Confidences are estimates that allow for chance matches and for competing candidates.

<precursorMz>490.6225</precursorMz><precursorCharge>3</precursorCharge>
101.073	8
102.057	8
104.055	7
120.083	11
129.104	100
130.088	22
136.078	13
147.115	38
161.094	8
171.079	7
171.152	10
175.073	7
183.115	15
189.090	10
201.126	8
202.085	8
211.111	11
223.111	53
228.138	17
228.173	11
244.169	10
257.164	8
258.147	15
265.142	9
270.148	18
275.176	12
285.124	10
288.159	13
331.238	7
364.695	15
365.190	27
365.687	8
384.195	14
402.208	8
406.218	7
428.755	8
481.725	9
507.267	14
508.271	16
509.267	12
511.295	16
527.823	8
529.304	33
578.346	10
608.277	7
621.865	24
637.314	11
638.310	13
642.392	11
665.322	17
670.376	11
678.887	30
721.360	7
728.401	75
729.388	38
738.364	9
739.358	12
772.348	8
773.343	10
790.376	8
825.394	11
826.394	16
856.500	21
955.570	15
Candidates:
#1 INSTVVKPANDAIK - 99%
Modifications: none; Chemical formula: C64H112N18O21; Calculated monoisotopic mass: 1468.8249 Da; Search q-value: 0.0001; Protein's organism: Carnobacterium maltaromaticum; Residues the ladder does not order: P8-D11, A12-I13
Matched peaks:
y1-H2O	129.104
y1-NH3	130.088
y1	147.115
b2-NH3	211.111
b2	228.138
int. STV-H2O	270.148
int. STV	288.159
y3	331.238
y8++	428.755
y10++	527.823
y11++	578.346
y12++	621.865
y13-NH3++	670.376
y13++	678.887
y7	728.401
y8	856.500
y9	955.570
Looks chimeric with: KLEGTISTETMQK (3+, m/z 489.26): y2 275.176, y3 406.218, y4 507.267, b5 529.304, b6 642.392

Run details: Sample details: material: bacterial cells; medium: meat simulation medium; time: exponential growth phase. Proteins were digested with trypsin. Instrument = Q Exactive HF-X; fragmentation = HCD.